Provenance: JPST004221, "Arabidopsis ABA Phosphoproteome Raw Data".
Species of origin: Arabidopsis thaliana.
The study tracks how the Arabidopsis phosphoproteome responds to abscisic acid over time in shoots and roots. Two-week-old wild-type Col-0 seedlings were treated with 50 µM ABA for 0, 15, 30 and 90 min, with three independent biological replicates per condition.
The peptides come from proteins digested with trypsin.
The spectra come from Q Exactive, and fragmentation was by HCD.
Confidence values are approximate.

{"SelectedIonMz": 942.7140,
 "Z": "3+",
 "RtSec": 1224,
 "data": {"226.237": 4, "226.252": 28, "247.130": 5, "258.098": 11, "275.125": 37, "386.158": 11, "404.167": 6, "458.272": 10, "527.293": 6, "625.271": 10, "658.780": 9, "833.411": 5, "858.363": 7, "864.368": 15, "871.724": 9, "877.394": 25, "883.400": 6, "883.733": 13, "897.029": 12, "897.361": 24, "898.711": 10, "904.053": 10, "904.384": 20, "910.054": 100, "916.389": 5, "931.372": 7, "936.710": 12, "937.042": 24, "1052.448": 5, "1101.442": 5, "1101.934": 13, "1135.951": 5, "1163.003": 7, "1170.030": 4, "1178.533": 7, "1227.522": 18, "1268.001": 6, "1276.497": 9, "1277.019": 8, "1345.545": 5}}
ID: HHESEYGTTHSEDRS[Phospho]PRDS[Phospho]PVSR - 50%
Neutral mass: 2825.120 Da
Labelled peaks: a(2) 247.13, b(2) 275.13, b(3)-H2O 386.16, b(3) 404.17, y(4) 458.27, y(5)-H3PO4 527.29, y(5) 625.27, y(10) 2+ 658.78, y(22) 3+ 897.03, y(22) 3+ iso1 897.36, precursor-H3PO4 3+ 910.05, precursor-H2O 3+ 936.71, precursor-NH3 3+ 937.04, b(18)-H3PO4 2+ 1052.45, b(18) 2+ 1101.44, b(18) 2+ iso1 1101.93, b(19)-H3PO4 2+ 1135.95, y(20)-H3PO4 2+ 1163.00, y(21)-H3PO4 2+ 1227.52, y(21)-NH3 2+ 1268.00, y(21) 2+ 1276.50